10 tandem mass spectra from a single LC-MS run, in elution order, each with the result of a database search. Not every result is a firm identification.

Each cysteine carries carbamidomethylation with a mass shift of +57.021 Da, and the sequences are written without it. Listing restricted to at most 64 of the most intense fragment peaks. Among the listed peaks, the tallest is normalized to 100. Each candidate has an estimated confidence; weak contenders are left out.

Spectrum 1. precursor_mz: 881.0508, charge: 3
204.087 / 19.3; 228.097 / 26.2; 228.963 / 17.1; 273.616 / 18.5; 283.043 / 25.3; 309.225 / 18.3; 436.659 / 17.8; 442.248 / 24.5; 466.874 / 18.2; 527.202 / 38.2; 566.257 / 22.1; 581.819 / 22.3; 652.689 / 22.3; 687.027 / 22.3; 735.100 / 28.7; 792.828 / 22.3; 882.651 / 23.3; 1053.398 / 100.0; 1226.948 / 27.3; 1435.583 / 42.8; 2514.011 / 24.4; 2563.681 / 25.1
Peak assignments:
228.097,b3-H2O+
527.202,y9++
566.257,y5+
1053.398,y9+
1435.583,y13+
Putative IDs: {"ASSSSSEQQVSKPGEVPCDDCTGTK": 0.60}

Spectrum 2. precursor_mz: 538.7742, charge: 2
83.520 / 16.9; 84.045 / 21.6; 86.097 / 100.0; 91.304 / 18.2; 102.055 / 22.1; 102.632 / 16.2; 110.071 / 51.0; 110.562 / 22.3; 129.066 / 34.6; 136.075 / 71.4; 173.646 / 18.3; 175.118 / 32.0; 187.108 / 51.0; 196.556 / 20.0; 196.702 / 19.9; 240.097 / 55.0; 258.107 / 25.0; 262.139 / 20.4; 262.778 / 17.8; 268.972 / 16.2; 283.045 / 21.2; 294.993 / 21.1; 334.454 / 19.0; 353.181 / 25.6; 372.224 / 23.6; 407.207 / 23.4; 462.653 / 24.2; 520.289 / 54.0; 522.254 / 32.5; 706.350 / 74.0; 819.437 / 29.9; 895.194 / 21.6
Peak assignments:
84.045,E-H2O immonium
86.097,L/I immonium
102.055,a1+
175.118,y1+
240.097,b2-H2O+
258.107,b2+
353.181,b3-H2O+
407.207,y3+
520.289,y4+
706.350,y6+
819.437,y7+
Putative IDs: {"EQLGEITMR": 0.99}
Explained intensity: 45% | Protein match: Ribosome binding protein 1a (RRBP1, A0A671YV38)

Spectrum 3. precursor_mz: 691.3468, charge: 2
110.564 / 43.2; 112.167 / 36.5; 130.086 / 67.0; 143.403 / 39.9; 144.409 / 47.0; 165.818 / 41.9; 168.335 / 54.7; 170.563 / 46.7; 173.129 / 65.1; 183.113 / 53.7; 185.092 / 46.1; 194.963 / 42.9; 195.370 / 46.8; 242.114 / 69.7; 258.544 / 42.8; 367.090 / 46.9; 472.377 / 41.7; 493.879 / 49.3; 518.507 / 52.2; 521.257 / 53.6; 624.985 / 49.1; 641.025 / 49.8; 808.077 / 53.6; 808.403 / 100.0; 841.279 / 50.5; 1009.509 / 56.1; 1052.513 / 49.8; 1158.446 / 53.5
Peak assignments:
130.086,y1-NH3+
173.129,a2+
183.113,b2-H2O+
521.257,y5+
808.403,y8+
1052.513,y10+
Putative IDs: {"VTEMISSLDSATK": 0.90}
Explained intensity: 27% | Protein match: Serpin family A member 10 (SERPINA10, A0A671W5J0)

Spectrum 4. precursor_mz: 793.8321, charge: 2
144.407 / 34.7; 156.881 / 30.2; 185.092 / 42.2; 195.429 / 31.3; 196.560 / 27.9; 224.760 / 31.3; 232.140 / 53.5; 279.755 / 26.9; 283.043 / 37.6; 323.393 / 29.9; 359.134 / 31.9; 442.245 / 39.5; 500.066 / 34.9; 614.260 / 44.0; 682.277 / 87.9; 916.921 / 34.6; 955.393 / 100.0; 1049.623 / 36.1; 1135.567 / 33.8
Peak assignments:
232.140,y2+
614.260,b6-H2O+
682.277,y6+
955.393,y8+
Putative IDs: {"EMGSNLCLGDYDGR": 0.60}

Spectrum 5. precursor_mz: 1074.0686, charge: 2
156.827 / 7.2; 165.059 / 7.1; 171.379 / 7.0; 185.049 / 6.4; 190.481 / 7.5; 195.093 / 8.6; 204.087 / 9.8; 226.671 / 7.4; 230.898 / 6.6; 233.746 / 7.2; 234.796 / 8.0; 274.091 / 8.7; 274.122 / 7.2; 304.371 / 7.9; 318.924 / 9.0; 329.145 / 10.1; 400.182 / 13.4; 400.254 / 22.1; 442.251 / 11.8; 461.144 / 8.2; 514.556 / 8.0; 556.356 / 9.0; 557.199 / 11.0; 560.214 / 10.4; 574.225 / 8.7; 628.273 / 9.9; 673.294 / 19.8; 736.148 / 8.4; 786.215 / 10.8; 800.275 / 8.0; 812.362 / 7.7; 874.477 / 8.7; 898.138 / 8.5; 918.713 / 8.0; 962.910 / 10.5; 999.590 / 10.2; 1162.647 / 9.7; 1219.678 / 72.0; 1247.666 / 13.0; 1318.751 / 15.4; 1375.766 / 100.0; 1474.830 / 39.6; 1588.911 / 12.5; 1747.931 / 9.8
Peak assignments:
274.122,internal CL
329.145,b3+
400.182,b4+
400.254,y4+
461.144,internal DNAC
556.356,y5+
560.214,b5+
673.294,b6+
812.362,b8-NH3+
874.477,y16++
999.590,y9+
1162.647,y10+
1219.678,y11+
1318.751,y12+
1375.766,y13+
1474.830,y14+
1747.931,y16+
Putative IDs: {"VDNACLVGVGYTQTLRPGVK": 0.99}
Explained intensity: 61% | Protein match: Non-selective voltage-gated ion channel VDAC3 (vdac3, A0A671YLA6)

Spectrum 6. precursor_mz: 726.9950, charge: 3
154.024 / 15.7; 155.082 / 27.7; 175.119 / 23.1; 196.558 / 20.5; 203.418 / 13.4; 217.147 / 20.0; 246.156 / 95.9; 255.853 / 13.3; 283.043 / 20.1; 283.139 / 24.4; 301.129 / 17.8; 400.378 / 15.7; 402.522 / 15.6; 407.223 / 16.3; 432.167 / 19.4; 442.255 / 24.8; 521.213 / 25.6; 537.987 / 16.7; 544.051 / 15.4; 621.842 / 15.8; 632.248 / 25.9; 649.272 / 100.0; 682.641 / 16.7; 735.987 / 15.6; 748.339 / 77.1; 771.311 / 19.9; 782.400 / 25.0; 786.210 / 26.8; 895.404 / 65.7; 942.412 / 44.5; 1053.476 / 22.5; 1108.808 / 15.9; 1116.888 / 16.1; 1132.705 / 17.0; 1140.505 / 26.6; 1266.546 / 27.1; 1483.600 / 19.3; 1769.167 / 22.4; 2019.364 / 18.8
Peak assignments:
155.082,b2+
175.119,y1+
246.156,y2+
283.139,b3+
301.129,internal YH
432.167,internal YHM
521.213,y4+
632.248,y5-NH3+
649.272,y5+
748.339,y6+
895.404,y7+
942.412,b8+
1053.476,y9+
1140.505,y10+
1266.546,b12-H2O+
Putative IDs: {"GPQLYHMDPSGTFVQCDAR": 0.99}
Explained intensity: 59% | Protein match: Proteasome subunit alpha type (PSMA5, A0A2R2YUM3)

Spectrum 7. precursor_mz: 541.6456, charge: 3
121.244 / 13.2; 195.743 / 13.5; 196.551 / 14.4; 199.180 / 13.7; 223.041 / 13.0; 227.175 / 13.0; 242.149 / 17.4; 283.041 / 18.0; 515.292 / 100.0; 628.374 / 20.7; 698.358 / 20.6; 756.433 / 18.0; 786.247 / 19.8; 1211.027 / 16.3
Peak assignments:
199.180,a2+
227.175,b2+
242.149,internal LQ
515.292,y5+
628.374,y6+
756.433,y7+
Putative IDs: {"IIEVGQNLQIPSGVR": 0.90}
Explained intensity: 59% | Protein match: Dihydropyrimidinase (DPYS, A0A671VKB0)

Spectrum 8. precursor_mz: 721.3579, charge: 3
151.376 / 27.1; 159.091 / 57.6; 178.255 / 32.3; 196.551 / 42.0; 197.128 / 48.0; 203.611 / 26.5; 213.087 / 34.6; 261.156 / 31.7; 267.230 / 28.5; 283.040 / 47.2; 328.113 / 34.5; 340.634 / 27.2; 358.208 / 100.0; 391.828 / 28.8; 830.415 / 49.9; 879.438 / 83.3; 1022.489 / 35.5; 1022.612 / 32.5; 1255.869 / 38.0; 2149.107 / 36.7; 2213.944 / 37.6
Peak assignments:
197.128,b2-H2O+
261.156,y2+
328.113,internal PDD
358.208,y3+
879.438,y7+
Putative IDs: {"LTVPDDLAANCIYMNLPNK": 0.60}

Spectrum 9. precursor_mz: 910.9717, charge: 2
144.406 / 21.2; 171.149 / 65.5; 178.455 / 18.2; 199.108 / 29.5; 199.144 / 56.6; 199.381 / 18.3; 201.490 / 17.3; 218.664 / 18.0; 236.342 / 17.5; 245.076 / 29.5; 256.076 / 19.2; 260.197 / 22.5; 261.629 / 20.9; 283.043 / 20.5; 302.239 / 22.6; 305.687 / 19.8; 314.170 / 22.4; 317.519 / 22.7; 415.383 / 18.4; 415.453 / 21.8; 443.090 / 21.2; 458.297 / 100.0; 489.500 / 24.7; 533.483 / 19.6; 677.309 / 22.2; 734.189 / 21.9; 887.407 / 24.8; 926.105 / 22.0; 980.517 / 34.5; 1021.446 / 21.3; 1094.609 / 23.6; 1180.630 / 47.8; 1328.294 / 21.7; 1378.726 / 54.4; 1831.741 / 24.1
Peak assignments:
171.149,a2+
199.108,internal PT
199.144,b2+
245.076,internal DE
260.197,y2+
314.170,b3+
458.297,y4+
980.517,y8+
1180.630,y10+
1378.726,y12+
Putative IDs: {"VVDEPTSLMDLYPTLK": 0.90}
Explained intensity: 47% | Protein match: Arylsulfatase D (ARSD, A0A671Z4E4)

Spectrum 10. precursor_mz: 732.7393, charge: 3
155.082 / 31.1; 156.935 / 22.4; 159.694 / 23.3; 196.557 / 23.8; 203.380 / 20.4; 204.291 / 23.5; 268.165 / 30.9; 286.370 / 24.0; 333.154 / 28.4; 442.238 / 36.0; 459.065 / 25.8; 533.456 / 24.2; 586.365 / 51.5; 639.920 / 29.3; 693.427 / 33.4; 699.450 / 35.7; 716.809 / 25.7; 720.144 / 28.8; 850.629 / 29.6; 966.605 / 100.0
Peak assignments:
268.165,internal PGL
586.365,y5+
699.450,y6+
966.605,y9+
Putative IDs: {"LTLQEDLTNMAPGLIIQAVR": 0.60}

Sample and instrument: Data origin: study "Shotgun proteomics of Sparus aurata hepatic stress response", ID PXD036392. The sample was prepared from Sparus aurata. The sample: material: liver; trial: net handling; time: 45 days. Peptides were generated by digestion with trypsin. For these measurements the instrument was Q Exactive.